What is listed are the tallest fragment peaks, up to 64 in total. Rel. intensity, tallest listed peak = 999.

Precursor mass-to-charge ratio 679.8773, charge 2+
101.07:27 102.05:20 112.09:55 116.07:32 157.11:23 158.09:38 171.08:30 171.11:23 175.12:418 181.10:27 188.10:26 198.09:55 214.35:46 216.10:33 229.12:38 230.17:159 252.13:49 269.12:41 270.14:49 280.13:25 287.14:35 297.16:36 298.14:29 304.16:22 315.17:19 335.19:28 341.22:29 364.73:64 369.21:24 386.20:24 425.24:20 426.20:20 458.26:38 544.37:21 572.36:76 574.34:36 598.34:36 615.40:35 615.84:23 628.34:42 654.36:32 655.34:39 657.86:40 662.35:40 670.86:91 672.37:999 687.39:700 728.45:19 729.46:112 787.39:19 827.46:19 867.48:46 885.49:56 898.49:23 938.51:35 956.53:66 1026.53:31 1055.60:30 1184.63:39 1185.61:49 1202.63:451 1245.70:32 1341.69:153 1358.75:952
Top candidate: (ac)-ATK(tmt)DPTAVER
ID confidence: 0.99
Could also be: -
Chemical formula: C55[13C]4H100N15[15N]O20 | Error: -0.3 ppm | Share of listed intensity explained: 70% | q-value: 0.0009 | Protein match: RUN and FYVE domain-containing protein 2 (RUFY2, Q8WXA3) | Protein positions: 2-11
Interpreted peaks:
102.05 → E immonium
112.09 → R-NH3 immonium
157.11 → y1-H2O
158.09 → y1-NH3
171.11 → int. AV
175.12 → y1
229.12 → int. VE
230.17 → tag ion
252.13 → int. PTA-H2O
270.14 → int. PTA
287.14 → y2-NH3
304.16 → y2
369.21 → int. PTAV
386.20 → y3-NH3
544.37 → a3
572.36 → b3
574.34 → int. TK(tmt)D
654.36 → y6-H2O
655.34 → y6-NH3
672.37 → y6
687.39 → b4
787.39 → y7
867.48 → b6-H2O
885.49 → b6
938.51 → b7-H2O
956.53 → b7
1055.60 → b8
1184.63 → b9
1245.70 → y9
1358.75 → prec

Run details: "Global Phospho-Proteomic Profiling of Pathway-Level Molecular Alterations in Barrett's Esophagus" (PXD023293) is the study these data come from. Source organism: Homo sapiens. Conditions of this sample: material: esophageal biopsy; multiplexed: Barrett's esophagus, paired adjacent normal and non-Barrett's control biopsies. Digestion enzyme: trypsin. Mass spectrometer: Q Exactive HF-X. Fragment peaks have been charge-reduced to 1+ wherever their charge could be determined.